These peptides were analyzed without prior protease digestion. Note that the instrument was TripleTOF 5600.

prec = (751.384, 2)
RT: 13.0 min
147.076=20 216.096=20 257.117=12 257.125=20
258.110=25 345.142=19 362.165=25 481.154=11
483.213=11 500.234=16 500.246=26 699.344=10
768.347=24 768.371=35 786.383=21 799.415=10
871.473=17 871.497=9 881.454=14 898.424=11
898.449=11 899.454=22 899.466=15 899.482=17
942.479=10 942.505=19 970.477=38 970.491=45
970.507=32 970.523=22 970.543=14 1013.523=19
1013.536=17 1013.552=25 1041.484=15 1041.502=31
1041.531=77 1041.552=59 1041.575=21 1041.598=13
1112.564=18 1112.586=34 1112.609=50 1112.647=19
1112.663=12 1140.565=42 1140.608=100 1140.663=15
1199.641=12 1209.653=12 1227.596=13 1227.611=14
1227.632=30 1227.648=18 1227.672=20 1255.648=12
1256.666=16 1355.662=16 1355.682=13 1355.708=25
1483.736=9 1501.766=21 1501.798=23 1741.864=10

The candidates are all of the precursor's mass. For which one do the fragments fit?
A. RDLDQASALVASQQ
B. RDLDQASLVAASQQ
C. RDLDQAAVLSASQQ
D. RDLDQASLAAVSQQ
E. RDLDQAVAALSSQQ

Answer: D

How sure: confident
Assignments: 147.076 y1, 257.125 y2-H2O, 258.110 y2-NH3, 345.142 y3-NH3, 362.165 y3, 483.213 b4-NH3, 500.246 b4, 699.344 b6, 768.371 b7-H2O, 786.383 b7, 881.454 b8-H2O, 899.454 b8, 942.505 a9, 970.491 b9, 1013.536 a10, 1041.531 b10, 1112.609 a11, 1140.608 b11, 1199.641 a12, 1227.632 b12, 1355.682 b13, 1501.766 precursor